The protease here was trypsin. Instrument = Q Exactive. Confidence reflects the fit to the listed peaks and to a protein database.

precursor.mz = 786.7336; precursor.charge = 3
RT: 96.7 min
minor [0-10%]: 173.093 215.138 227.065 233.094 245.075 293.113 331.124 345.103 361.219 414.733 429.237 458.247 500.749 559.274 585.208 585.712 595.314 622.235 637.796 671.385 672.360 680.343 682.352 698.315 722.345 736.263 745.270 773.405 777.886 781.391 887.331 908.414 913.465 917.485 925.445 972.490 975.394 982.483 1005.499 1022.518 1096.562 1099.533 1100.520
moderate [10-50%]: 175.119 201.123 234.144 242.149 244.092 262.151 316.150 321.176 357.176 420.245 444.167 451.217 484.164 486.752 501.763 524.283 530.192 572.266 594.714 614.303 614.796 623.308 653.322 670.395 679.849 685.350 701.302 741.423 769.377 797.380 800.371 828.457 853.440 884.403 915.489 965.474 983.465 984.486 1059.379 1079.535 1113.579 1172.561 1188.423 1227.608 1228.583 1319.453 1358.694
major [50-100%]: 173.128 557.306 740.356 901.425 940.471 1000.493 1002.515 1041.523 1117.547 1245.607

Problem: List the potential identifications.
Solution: SLDLKDNDVIQDSSSALHVSSK
Confidence: 99%

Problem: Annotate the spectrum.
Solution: 173.128 (a2) | 201.123 (b2) | 234.144 (y2) | 242.149 (int IQ) | 244.092 (int QD) | 316.150 (b3) | 321.176 (y3) | 331.124 (int QDS) | 345.103 (int DND) | 357.176 (int IQD) | 414.733 (y8^2) | 420.245 (y4) | 429.237 (b4) | 451.217 (b8^2) | 458.247 (y9^2) | 500.749 (b9^2) | 501.763 (y10^2) | 557.306 (y5) | 559.274 (y11^2) | 614.303 (y12-H2O^2) | 614.796 (y12-NH3^2) | 623.308 (y12^2) | 670.395 (y6) | 672.360 (b6) | 679.849 (y13^2) | 722.345 (b13^2) | 741.423 (y7) | 769.377 (b7-NH3) | 777.886 (y15-H2O^2) | 800.371 (b15-H2O^2) | 828.457 (y8) | 884.403 (b8-NH3) | 901.425 (b8) | 915.489 (y9) | 965.474 (y18^2) | 982.483 (b9-H2O) | 983.465 (b9-NH3) | 1000.493 (b9) | 1002.515 (y10) | 1079.535 (y20^2) | 1096.562 (b10-NH3) | 1099.533 (y11-H2O) | 1100.520 (y11-NH3) | 1113.579 (b10) | 1117.547 (y11) | 1227.608 (y12-H2O) | 1228.583 (y12-NH3) | 1245.607 (y12) | 1358.694 (y13)

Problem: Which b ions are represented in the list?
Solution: b2, b3, b4, b6, b8, b9, b10 and b13.

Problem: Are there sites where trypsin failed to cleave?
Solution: The chain stayed uncut after K5, which makes 1.

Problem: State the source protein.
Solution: Zinc finger FYVE domain-containing protein 16 (ZFYVE16, Q7Z3T8, Homo sapiens), residues 348 to 369.

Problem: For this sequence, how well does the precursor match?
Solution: With a calculated m/z of 786.7310, the error comes to +3.4 ppm.